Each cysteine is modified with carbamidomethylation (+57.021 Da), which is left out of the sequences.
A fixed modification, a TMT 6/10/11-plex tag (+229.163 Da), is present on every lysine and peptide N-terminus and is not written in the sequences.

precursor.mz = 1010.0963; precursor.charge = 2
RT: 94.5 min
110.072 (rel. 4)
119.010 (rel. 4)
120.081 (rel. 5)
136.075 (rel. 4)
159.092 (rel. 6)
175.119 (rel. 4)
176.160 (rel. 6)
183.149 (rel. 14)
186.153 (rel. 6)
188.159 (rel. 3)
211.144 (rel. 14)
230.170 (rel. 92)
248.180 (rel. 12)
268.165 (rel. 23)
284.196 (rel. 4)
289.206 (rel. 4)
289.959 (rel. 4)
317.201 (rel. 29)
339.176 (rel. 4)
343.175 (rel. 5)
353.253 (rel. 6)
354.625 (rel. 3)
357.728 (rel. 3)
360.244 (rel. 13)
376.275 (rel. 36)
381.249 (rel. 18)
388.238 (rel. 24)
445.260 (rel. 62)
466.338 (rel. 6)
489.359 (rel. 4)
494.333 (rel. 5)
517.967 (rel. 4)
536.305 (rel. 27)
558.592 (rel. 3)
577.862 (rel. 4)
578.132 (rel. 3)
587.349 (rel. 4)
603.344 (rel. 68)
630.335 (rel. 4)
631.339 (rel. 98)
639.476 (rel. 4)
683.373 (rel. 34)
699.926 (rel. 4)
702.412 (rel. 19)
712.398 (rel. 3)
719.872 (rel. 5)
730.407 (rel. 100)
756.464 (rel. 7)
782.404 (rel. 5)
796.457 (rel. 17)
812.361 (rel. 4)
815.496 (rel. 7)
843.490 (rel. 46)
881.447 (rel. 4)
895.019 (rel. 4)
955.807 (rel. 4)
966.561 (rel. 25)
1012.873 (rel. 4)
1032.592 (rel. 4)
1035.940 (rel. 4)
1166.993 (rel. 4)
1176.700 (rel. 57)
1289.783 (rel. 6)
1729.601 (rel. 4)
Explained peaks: 730.407 is b5 | 631.339 is b4 | 230.170 is whole tag | 603.344 is a4 | 445.260 is b3 | 1176.700 is y8 | 843.490 is b6 | 376.275 is y1 | 683.373 is y3 | 317.201 is b1 | 536.305 is y2 | 966.561 is y6 | 388.238 is b2 | 268.165 is internal-PIG | 702.412 is a5 | 381.249 is internal-IPIG | 796.457 is y4 | 183.149 is internal-IP-CO | 211.144 is internal-IP | 360.244 is a2 | 815.496 is a6 | 1289.783 is y9 | 159.092 is imm. W | 120.081 is imm. F | 494.333 is internal-PIGLL | 343.175 is internal-GWV | 284.196 is internal-IGL | 289.206 is a1 | 712.398 is b5-H2O
Ranking:
- SAGWVIPIGLLFCK	99%
Molecular formula: C91[13C]8H157N19[15N]2O21S; Precursor mass error: -0.6 ppm; Share of listed intensity explained: 85%; Stretches of unproven order: P7-I8, G9-L10

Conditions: The material is from Mus musculus. Sample conditions: strain: C57BL/6J; material: heart left ventricle. Enzyme: trypsin. Data were collected with HCD fragmentation on Q Exactive.